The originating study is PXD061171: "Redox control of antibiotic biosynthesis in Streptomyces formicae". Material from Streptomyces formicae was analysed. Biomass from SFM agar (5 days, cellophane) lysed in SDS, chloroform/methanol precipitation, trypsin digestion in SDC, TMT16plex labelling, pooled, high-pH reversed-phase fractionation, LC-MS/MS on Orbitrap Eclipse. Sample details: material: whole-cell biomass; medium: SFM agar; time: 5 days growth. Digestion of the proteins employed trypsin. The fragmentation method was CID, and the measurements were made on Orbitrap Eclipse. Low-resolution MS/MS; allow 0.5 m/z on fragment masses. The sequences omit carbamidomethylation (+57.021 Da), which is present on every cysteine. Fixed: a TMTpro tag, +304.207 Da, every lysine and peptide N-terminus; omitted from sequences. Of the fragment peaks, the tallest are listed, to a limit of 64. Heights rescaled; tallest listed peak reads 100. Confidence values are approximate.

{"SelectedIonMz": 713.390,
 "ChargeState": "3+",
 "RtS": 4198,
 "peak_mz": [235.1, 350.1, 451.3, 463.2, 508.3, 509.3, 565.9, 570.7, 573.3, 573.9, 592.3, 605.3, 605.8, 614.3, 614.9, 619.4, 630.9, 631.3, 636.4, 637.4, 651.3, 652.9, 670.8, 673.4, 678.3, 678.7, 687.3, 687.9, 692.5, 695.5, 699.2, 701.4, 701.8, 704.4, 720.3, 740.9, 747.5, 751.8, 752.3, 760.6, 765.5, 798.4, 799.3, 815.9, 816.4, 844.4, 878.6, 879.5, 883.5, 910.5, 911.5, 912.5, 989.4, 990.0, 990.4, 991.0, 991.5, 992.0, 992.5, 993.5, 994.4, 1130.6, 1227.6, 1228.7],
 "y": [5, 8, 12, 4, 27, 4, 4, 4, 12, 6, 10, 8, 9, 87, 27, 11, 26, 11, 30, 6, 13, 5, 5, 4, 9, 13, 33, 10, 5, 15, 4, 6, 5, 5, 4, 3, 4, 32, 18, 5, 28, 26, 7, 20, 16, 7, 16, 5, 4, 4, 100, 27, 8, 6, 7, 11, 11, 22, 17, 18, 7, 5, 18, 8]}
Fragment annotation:
  451.3 y(1)
  508.3 y(2)
  509.3 y(2) isotope
  565.9 y(7)^2
  573.3 b(7)^2
  605.3 y(8)-H2O^2
  614.3 y(8)^2
  619.4 y(3)-NH3
  630.9 b(8)^2
  636.4 y(3)
  637.4 y(3) isotope
  651.3 b(3)
  670.8 y(9)^2
  678.3 b(9)-H2O^2
  687.3 b(9)^2
  747.5 y(4)-H2O
  751.8 b(10)^2
  765.5 y(4)
  798.4 b(4)
  799.3 b(4) isotope
  815.9 b(11)^2
  844.4 b(12)^2
  878.6 y(5)
  879.5 y(5) isotope
  883.5 a(5)
  911.5 b(5)
  912.5 b(5) isotope
  993.5 y(6)
  994.4 y(6) isotope
  1130.6 y(7)
  1227.6 y(8)
  1228.7 y(8) isotope
Peptide: SCVFIPHDLEQGK [0.99]
PTMs: only the fixed ones
Elemental formula: C83[13C]14H154N20[15N]4O27S
Matched intensity: 68%
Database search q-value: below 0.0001
Measured neutral mass: 2137.148 Da
Residues whose order the peaks leave open: S1-V3